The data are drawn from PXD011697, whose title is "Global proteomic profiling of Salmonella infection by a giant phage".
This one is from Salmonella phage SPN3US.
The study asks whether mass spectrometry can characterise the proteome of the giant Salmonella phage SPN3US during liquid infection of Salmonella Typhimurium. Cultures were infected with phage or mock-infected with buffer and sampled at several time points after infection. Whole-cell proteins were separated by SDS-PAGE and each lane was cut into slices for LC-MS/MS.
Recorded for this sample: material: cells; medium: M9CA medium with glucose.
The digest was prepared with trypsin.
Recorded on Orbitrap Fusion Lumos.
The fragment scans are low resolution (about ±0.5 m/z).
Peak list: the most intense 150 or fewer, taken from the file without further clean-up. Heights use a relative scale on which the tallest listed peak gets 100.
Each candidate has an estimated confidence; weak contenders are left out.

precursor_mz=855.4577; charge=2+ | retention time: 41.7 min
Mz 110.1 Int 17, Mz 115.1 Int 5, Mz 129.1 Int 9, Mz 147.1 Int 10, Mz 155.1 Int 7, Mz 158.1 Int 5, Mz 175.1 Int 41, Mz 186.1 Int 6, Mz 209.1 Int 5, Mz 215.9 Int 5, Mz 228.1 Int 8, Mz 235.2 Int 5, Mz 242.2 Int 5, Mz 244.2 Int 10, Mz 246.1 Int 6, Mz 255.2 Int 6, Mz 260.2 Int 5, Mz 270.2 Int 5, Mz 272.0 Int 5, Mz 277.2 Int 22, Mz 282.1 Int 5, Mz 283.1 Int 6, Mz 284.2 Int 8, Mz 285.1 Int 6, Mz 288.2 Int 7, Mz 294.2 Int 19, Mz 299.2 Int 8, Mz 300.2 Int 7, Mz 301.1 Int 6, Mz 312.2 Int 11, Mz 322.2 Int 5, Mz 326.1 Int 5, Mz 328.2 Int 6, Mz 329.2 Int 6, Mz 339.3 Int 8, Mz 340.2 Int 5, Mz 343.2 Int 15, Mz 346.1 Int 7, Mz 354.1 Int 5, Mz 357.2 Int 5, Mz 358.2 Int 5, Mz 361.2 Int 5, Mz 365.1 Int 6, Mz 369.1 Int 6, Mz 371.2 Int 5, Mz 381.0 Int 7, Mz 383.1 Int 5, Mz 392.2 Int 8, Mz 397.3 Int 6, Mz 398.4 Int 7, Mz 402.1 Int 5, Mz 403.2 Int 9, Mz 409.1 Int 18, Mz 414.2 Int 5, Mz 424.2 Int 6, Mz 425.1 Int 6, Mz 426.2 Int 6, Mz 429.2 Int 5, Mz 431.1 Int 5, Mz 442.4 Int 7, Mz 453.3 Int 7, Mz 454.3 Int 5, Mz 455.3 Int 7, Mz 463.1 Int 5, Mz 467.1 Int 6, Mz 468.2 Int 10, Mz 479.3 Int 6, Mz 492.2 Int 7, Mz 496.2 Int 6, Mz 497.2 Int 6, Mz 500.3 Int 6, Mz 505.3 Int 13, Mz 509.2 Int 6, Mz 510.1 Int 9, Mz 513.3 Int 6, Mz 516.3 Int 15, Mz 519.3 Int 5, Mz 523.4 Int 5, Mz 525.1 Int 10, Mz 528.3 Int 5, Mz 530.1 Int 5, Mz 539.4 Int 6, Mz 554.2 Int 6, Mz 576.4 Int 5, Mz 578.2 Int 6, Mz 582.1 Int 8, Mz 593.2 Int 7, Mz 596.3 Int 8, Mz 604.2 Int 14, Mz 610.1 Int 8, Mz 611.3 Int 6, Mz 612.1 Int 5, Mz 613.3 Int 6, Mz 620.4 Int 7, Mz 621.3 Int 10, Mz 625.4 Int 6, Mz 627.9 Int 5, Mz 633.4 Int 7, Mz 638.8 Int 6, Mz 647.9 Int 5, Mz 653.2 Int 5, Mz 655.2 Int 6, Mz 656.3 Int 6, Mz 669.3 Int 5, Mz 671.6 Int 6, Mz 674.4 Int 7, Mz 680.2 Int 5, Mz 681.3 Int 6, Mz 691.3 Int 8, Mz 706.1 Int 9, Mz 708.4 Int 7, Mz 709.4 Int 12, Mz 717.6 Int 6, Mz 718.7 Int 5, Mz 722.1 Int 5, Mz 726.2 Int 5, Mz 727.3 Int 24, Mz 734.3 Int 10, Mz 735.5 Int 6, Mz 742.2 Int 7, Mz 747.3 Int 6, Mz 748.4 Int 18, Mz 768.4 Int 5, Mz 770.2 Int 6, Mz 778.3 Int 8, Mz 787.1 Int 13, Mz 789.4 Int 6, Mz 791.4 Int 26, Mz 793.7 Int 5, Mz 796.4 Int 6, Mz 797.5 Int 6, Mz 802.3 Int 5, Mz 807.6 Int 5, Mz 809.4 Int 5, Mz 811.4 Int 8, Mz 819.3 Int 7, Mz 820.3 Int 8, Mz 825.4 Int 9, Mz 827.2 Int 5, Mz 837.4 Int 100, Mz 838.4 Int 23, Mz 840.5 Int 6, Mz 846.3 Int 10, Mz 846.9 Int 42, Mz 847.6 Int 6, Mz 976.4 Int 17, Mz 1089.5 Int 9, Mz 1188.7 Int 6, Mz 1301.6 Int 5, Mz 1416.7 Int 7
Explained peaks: 158.1 [y1-17] | 175.1 [y1] | 277.2 [b2-17] | 288.2 [y2] | 294.2 [b2] | 392.2 [b3-17] | 409.1 [b3] | 505.3 [b4-17] | 604.2 [b5-17] | 621.3 [b5] | 674.4 [y6] | 709.4 [y13^2+] | 734.3 [b6] | 735.5 [b6 iso1] | 787.1 [y14^2+] | 802.3 [y7] | 846.9 [p-18^2+] | 976.4 [y9] | 1089.5 [y10] | 1301.6 [y12] | 1416.7 [y13]
Matches:
  HRDLVISSQSGNQLR (almost certain, 99%)
Modifications: none
Chemical formula: C70H120N26O24
Calculated mass: 1708.8969 Da
Error: +2.3 ppm
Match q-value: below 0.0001
Precursor neutral mass: 1708.901 Da